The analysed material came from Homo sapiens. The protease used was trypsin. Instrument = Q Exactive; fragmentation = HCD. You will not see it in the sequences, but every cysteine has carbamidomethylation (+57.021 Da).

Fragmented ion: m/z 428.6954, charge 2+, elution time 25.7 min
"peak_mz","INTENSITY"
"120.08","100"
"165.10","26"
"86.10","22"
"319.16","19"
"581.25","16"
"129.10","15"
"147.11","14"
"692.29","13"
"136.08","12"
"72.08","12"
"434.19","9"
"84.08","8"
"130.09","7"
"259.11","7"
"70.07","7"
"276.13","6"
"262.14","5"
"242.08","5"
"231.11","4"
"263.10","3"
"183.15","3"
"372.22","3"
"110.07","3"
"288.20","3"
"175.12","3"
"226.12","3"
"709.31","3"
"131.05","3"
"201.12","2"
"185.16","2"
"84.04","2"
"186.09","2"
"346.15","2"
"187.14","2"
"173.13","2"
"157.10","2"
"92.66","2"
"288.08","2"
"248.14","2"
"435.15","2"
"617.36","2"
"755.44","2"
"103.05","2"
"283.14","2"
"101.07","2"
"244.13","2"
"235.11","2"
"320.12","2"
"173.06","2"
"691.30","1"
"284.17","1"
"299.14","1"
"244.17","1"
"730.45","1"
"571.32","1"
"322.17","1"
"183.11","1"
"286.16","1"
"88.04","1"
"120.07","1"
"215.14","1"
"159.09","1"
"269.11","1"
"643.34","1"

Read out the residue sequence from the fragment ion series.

The 2+ precursor ion, m/z 428.6954, has neutral mass 855.376 Da.

y ions read from the C-terminal end; the starting point is water plus a proton (19.018):
y1 147.11: +128.09 = K
y2 262.14: +115.03 = D
y3 319.16: +57.02 = G
y4 434.19: +115.03 = D
y5 581.25: +147.06 = F
y6 709.31: +128.06 = Q
Step from the last y ion to MH+: 147.07 = F

The matching sequence is FQFDGDK, which has a calculated mass of 855.376 Da.

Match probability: 99%
Explained peaks:
84.04  immonium Q-NH3
84.08  immonium K-NH3
88.04  immonium D
101.07  immonium Q
120.08  immonium F
129.10  y_1-H2O
130.09  y_1-NH3
147.11  y_1
173.06  internal DG
235.11  internal FD-CO
244.13  y_2-H2O
248.14  a_2
259.11  b_2-NH3
262.14  y_2
263.10  internal FD
276.13  b_2
288.08  internal DGD
319.16  y_3
320.12  internal FDG
346.15  y_6-H2O++
434.19  y_4
435.15  internal FDGD
581.25  y_5
691.30  y_6-H2O
692.29  y_6-NH3
709.31  y_6